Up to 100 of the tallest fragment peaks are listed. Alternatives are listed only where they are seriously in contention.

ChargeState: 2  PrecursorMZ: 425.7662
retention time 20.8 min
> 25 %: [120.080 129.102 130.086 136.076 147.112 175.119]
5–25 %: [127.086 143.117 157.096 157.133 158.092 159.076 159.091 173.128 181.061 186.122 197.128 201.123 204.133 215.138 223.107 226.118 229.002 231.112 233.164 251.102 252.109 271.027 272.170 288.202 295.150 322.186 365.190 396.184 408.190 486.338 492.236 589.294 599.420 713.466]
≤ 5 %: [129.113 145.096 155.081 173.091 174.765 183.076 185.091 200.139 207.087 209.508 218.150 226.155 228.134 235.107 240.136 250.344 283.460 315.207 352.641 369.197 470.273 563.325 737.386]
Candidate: HNIVVIR - firm
Modified residues: none | Theoretical neutral mass: 849.5185 Da | Share of listed intensity explained: 21% | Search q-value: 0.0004 | Measured neutral mass: 849.518 Da | Stretches of unproven order: none
Ion assignments: imm R (129.11), y1-NH3 (158.09), y1 (175.12), b2 (252.11), y2 (288.20), b3 (365.19), y4 (486.34), b5 (563.33), y5 (599.42), y6 (713.47)

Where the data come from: Material from Arabidopsis thaliana was analysed. Proteins were proteolysed with trypsin. Fragmentation: HCD; instrument: Orbitrap Exploris 480.